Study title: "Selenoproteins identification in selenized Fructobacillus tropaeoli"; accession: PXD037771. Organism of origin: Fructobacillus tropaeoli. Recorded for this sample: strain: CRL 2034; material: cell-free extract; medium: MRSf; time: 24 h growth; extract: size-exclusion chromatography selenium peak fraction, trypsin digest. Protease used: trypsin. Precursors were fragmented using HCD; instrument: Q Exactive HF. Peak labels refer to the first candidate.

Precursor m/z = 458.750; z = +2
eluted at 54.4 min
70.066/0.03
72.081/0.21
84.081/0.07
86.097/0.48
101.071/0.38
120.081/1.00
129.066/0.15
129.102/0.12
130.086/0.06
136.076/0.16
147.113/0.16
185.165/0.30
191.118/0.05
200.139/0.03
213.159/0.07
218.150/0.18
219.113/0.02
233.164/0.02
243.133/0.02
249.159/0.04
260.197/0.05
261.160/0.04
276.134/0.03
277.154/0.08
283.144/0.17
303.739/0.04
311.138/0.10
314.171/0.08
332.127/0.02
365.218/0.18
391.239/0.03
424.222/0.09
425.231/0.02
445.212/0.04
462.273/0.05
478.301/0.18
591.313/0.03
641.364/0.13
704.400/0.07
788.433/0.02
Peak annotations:
| m/z | ion |
|---|---|
| 147.11 | y1 +K |
| 218.15 | y2 +A |
| 365.22 | y3 +F |
| 478.30 | y4 +L |
| 641.36 | y5 +Y |
| 788.43 | y6 +F |
| 129.07 | b2 +GA |
| 276.13 | b3 +F |
| 129.10 | y1-H2O |
| 130.09 | y1-NH3 |
| 200.14 | y2-H2O |
| 101.07 | a2 |
| 191.12 | int(AF-CO) |
| 219.11 | int(AF) |
| 233.16 | int(LF-CO) |
| 249.16 | int(YL-CO) |
| 261.16 | int(LF) |
| 277.15 | int(YL) |
| 283.14 | int(FY-CO) |
| 311.14 | int(FY) |
| 424.22 | int(FYL) |
| 84.08 | K-NH3 immonium |
| 86.10 | L/I immonium |
| 120.08 | F immonium |
| 136.08 | Y immonium |
Assignment: GAFYLFAK, 60% or GAFYIFAK, 35%
These differ only by I and L, which have the same mass.
Measured neutral mass: 915.485 Da
Probable co-eluting peptide: LVLEAMLK/2 at m/z 458.78, with b2 213.16, y2 260.20, y3 391.24, y4 462.27, y5 591.31, y6 704.40